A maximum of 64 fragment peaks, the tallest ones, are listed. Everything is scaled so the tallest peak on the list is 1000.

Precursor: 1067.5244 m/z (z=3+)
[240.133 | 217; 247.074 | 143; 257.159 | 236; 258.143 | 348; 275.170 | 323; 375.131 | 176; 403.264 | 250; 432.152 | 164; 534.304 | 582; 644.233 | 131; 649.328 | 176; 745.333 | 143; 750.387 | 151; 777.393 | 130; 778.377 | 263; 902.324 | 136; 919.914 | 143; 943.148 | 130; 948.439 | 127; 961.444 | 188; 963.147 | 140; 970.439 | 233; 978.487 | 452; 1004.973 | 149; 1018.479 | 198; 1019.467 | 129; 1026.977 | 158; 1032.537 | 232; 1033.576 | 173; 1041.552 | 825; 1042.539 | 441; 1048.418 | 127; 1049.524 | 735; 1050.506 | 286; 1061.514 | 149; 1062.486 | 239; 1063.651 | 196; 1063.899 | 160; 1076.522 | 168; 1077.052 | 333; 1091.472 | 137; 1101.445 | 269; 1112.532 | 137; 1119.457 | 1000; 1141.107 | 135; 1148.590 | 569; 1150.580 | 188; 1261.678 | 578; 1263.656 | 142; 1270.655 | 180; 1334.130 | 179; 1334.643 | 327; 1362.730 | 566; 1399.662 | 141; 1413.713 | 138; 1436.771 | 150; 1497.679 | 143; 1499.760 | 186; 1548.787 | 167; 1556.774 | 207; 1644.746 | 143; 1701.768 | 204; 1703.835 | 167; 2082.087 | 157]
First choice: DMQGTEEEKAPPALFGHTLVASLEDMKQK, probability 0.99
Mods: none
Precursor mass error: -0.5 ppm
Order taken from the database: D1-M2, T5-E8, P11-L14, S22-L23, Q28-K29
Fragment annotation:
b2	247.074
y2-H2O	257.159
y2-NH3	258.143
y2	275.170
b3	375.131
y3	403.264
b4	432.152
y4	534.304
b6-H2O	644.233
y5	649.328
y13++	750.387
y6	778.377
b8-H2O	902.324
b17++	919.914
b18-H2O++	961.444
b18++	970.439
y8	978.487
b19-NH3++	1018.479
b19++	1026.977
y19-H2O++	1032.537
y19++	1041.552
b9	1048.418
y9	1049.524
precursor-H2O+++	1061.514
b20++	1076.522
b10-H2O	1101.445
b10	1119.457
y21++	1141.107
y10	1148.590
y11	1261.678
b25++	1334.130
b25++ isotope	1334.643
y12	1362.730
y26++	1413.713
b14	1497.679
b15	1644.746
b16	1701.768
y19	2082.087

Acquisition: Species listed for the study: Macaca mulatta and Rattus norvegicus. The sample: material: dorsolateral prefrontal cortex; time: 25.3 years of age; age group: aged; extract: heat-stable fraction, total lysate (unenriched). enzyme=trypsin. Mass spectrometer used: Q Exactive.